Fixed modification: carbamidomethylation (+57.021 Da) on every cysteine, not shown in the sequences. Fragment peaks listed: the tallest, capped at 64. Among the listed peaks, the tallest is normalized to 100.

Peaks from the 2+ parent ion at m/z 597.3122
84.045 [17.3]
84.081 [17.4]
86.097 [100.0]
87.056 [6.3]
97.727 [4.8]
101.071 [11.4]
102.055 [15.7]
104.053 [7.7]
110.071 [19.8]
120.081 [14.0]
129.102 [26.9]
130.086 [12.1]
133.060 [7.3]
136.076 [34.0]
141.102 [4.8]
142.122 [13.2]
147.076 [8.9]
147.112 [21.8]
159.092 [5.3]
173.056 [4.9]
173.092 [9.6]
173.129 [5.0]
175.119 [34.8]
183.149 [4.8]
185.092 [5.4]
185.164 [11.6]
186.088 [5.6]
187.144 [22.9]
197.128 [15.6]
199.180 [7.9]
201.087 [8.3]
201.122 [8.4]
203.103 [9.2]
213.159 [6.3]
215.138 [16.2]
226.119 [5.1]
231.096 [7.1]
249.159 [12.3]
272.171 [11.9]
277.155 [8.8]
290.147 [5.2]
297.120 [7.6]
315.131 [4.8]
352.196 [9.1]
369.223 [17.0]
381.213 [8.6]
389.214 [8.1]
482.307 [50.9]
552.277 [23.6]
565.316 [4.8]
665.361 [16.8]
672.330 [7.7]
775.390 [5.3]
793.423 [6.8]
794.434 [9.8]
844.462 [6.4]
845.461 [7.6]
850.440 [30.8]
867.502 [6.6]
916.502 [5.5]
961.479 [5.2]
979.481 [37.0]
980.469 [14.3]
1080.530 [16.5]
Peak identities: y1 (175.119) | y2 (290.147) | y3 (389.214) | y4 (552.277) | y5 (665.361) | y6 (793.423) | y7 (850.440) | y8 (979.481) | y9 (1080.530) | b2 (215.138) | y8-H2O (961.479) | b2-H2O (197.128) | a2 (187.144) | int GQ (186.088) | int TE-CO (203.103) | int TE (231.096) | int IY-CO (249.159) | int IY (277.155) | int EGQ-H2O (297.120) | int EGQ (315.131) | imm(E-H2O) (84.045) | imm(L/I) (86.097) | imm(Q) (101.071) | imm(E) (102.055) | imm(Y) (136.076)
Assignment: ITEGQIYVDR 0.99
Modified residues: none
Molecular formula: C52H84N14O18
Monoisotopic mass: 1192.6088 Da
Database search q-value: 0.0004
Measured neutral mass: 1192.610 Da
Specificity: one end was not made by the enzyme

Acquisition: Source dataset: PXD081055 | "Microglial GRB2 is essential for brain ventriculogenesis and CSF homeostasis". This sample is of Mus musculus origin. Sample details: material: whole brain; genotype: wild type (Grb2 fl/fl control). The peptides come from proteins digested with trypsin. Precursors were fragmented using HCD; instrument: Q Exactive Plus.